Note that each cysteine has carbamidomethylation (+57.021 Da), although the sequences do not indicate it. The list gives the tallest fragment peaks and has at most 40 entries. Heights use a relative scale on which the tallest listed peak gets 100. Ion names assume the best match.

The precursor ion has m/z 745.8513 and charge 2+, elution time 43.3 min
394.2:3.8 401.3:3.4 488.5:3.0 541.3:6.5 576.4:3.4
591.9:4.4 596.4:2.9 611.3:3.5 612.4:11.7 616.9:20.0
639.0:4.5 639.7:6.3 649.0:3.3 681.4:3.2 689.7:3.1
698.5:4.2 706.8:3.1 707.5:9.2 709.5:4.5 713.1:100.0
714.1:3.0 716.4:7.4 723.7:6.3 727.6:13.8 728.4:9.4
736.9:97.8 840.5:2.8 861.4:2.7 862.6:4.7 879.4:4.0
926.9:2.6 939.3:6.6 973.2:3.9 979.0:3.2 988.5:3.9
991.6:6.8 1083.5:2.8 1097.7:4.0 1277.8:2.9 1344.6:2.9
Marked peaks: 394.2 [y3], 541.3 [y4], 991.6 [y8], 616.9 [y10++], 681.4 [y11++], 879.4 [b7], 1097.7 [b9], 1344.6 [b11], 611.3 [b5-H2O], 861.4 [b7-H2O], 612.4 [y5 or b5-NH3], 736.9 [p-H2O++]
Candidate: EELQEIHAFSCK
Reliability: firm, 99%
Lower-ranked matches: none
Mods: only the fixed ones; Molecular formula: C64H99N17O22S; Calculated monoisotopic mass: 1489.6871 Da; Mass error: +0.6 ppm; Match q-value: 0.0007; Source protein: BolA-like protein 2 (BOL2, P53082); Position in protein: 97-108; Precursor neutral mass: 1489.688 Da

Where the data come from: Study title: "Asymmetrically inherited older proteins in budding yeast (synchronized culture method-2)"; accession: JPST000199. In terms of species, the sample is from Saccharomyces cerevisiae. Conditions of this sample: run type: fraction series; material: daughter cells; time: one synchronized cell cycle from virgin G1 cells; fraction: 4. Digestion enzyme: trypsin. Mass spectrometer used: LTQ Orbitrap. Fragment masses are of low resolution, good to about 0.5 m/z.